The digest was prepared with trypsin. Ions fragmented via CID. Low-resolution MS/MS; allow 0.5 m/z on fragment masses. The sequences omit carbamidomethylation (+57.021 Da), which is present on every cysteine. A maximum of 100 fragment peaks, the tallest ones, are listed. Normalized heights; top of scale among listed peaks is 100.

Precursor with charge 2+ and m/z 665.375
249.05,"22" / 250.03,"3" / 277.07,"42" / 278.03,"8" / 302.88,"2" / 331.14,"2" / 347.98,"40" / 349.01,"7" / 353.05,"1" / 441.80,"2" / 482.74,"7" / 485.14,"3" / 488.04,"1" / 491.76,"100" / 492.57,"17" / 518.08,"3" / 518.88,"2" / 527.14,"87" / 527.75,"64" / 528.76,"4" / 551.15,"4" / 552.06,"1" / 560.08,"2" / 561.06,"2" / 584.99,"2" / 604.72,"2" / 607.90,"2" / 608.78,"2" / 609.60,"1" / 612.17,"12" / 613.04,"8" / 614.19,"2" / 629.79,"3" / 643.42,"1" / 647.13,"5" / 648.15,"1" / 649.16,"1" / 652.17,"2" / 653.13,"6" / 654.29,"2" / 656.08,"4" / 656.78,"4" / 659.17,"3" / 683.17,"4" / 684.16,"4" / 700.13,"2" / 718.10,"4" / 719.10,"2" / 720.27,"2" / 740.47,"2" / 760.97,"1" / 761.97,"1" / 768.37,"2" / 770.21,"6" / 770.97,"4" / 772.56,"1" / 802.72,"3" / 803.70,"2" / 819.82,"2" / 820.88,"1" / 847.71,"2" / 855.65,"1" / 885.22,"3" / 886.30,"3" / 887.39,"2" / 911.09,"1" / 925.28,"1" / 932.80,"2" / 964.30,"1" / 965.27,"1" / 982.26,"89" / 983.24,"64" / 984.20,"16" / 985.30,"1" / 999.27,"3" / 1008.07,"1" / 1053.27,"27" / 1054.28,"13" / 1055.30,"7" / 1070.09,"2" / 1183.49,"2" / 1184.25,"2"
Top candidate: LYAPDSAPALAIK
Match probability: 0.99
Modifications: none
Monoisotopic mass: 1328.7340 Da
Intensity explained: 68%
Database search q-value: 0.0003
Stretches of unproven order: L1-Y2, P8-A9, A11-I12
Ions assigned: [(491.76, "y10^2"), (982.26, "y10"), (527.14, "y11^2"), (983.24, "y10 13C"), (277.07, "b2"), (347.98, "b3"), (1053.27, "y11"), (249.05, "a2"), (1054.28, "y11 13C"), (612.17, "y6"), (770.21, "y8"), (647.13, "b6"), (718.10, "b7"), (683.17, "y7"), (999.27, "b10"), (886.30, "b9"), (885.22, "y9"), (1183.49, "b12"), (331.14, "y3"), (560.08, "b5"), (648.15, "b6 13C")]